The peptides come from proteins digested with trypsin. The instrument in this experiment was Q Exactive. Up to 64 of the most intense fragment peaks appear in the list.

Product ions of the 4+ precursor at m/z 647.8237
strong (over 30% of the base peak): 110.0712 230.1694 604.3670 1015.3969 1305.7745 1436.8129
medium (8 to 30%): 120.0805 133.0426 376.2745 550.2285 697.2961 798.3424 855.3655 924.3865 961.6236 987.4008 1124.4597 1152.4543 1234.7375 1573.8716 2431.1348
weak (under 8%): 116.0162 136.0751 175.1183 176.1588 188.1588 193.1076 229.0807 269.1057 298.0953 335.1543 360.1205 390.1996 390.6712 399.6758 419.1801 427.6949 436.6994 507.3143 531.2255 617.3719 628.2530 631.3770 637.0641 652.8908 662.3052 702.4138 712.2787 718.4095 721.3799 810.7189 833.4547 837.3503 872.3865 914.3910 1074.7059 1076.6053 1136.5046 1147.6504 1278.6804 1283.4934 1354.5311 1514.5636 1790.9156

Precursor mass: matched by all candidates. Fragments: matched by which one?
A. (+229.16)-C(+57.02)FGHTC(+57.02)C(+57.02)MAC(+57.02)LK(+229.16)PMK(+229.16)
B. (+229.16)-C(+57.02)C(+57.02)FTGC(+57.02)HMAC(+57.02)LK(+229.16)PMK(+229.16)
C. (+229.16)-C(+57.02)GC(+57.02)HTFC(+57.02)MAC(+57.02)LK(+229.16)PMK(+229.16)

(+229.16)-C(+57.02)C(+57.02)FTGC(+57.02)HMAC(+57.02)LK(+229.16)PMK(+229.16), choice B.

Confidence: secure
Peak labels:
* 110.07 = imm(H)
* 120.08 = imm(F)
* 133.04 = imm(C(cam))
* 230.17 = cleaved tag
* 269.11 = HM internal
* 298.10 = C(+57.02)H internal
* 376.27 = y1
* 390.20 = b1
* 507.31 = y2
* 550.23 = b2
* 604.37 = y3
* 631.38 = C(+57.02)LK(+229.16) internal
* 662.31 = b12³⁺
* 697.30 = b3
* 702.41 = AC(+57.02)LK(+229.16) internal
* 798.34 = b4
* 837.35 = b5-H2O
* 855.37 = b5
* 961.62 = y4
* 987.40 = a6
* 1015.40 = b6
* 1074.71 = y5
* 1124.46 = a7
* 1152.45 = b7
* 1234.74 = y6
* 1283.49 = b8
* 1305.77 = y7
* 1354.53 = b9
* 1436.81 = y8
* 1514.56 = b10
* 1573.87 = y9
* 1790.92 = y11